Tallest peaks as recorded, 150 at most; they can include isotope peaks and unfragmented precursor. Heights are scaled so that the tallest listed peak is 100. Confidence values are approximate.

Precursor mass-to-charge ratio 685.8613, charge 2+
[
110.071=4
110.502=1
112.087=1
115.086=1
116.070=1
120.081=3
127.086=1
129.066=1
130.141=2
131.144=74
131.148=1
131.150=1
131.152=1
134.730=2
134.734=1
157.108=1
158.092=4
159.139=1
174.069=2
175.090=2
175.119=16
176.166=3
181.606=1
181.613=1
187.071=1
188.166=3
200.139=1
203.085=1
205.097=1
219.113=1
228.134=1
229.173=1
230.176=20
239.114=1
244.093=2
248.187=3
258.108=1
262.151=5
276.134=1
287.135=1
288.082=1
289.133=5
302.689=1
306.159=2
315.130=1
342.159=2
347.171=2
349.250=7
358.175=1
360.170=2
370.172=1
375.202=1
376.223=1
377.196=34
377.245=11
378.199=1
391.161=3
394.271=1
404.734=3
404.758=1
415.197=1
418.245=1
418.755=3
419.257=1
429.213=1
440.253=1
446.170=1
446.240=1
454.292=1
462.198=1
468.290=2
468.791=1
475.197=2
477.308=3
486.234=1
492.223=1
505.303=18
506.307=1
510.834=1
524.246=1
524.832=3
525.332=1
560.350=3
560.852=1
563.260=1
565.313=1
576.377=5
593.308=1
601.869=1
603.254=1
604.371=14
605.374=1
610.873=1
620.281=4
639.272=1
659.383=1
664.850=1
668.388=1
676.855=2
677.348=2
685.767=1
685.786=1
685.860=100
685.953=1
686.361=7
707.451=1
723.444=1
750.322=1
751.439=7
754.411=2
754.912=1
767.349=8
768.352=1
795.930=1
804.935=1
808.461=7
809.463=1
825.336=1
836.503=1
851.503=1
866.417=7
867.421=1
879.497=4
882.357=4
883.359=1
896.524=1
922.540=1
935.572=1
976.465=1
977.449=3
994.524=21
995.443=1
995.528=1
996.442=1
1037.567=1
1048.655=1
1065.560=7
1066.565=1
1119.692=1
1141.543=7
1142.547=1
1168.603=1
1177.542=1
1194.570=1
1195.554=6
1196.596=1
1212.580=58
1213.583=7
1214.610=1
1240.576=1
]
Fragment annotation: 175.119 (y1); 306.159 (y2); 377.196 (y3); 492.223 (y4); 563.260 (y5); 620.281 (y6); 767.349 (y7); 866.417 (y8); 604.371 (b3); 751.439 (b4); 808.461 (b5); 879.497 (b6); 994.524 (b7); 1065.560 (b8); 1196.596 (b9); 157.108 (y1-18); 158.092 (y1-17); 289.133 (y2-17); 360.170 (y3-17); 475.197 (y4-17); 603.254 (y6-17); 750.322 (y7-17); 976.465 (y9-18); 977.449 (y9-17); 851.503 (a6); 1037.567 (a8); 1168.603 (a9); 676.855 (prec-18(2+)); 677.348 (prec-17(2+)); 685.860 (prec(2+)); 129.066 (internal GA); 175.090 (internal AM-28); 187.071 (internal AD); 200.139 (internal QV-28); 203.085 (internal AM); 205.097 (internal FG); 228.134 (internal QV); 244.093 (internal GAD); 258.108 (internal ADA); 276.134 (internal FGA); 315.130 (internal GADA); 375.202 (internal QVF); 391.161 (internal FGAD); 112.087 (immonium R-17); 120.081 (immonium F); 130.141 (reporter ion); 131.144 (reporter ion); 131.148 (reporter ion); 131.150 (reporter ion); 131.152 (reporter ion); 378.199 (y3+i); 605.374 (b3+i); 686.361 (prec(2+)+i); 768.352 (y7+i); 809.463 (b5+i); 867.421 (y8+i); 995.528 (b7+i); 1066.565 (b8+i)
Plausible peptides:
  [TMT6plex]-FQVFGADAMR, probability 0.99
Calculated mass: 1369.7015 Da; Precursor error: +4.7 ppm; Bond coverage: 8 of 9; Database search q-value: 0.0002; Taxon: Escherichia coli; Precursor neutral mass: 1369.708 Da

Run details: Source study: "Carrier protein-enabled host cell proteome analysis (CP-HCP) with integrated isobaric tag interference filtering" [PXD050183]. Sampled organism(s): Escherichia coli. The protease here was trypsin. MS/MS on Orbitrap Fusion, fragmentation by HCD.